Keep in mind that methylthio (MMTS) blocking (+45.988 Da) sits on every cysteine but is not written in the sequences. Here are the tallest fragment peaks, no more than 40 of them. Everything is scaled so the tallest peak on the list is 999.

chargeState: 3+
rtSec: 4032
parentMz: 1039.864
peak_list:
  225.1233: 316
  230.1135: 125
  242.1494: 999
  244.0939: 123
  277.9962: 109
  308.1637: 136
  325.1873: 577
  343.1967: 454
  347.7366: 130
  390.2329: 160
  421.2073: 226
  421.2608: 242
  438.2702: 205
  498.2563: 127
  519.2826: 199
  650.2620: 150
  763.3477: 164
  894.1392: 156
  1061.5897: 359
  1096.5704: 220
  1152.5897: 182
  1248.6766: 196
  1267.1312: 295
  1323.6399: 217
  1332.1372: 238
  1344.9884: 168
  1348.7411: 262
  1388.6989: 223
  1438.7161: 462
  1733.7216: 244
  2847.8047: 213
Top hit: IQTIENDLDQTQEQLTSVATKLEEKDK
How sure: very likely, 90%
Modifications: none
Molecular formula: C131H221N35O52
Theoretical neutral mass: 3116.5725 Da
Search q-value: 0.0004
Protein match: Tropomyosin isoform X4 (LOC103506877, A0A3Q0IN50)
Protein positions: 50-76
Species: Diaphorina citri
Neutral mass: 3116.570 Da
Residues whose order the peaks leave open: I1-Q2, I4-E5, N6-D7, L8-L15, T16-V18, A19-E23, K25-K27
Ion assignments:
y3: 390.2329
y4: 519.2826
y9: 1061.5897
y12: 1348.7411
y20^2: 1152.5897
y22^2: 1267.1312
y25^2: 1438.7161
b2: 242.1494
b3: 343.1967
b2-17: 225.1233
b3-18: 325.1873
b4-18: 438.2702
internal QT: 230.1135
internal EN: 244.0939

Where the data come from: The sample under study is from Diaphorina citri. Proteins were digested with trypsin. Which instrument? Q Exactive.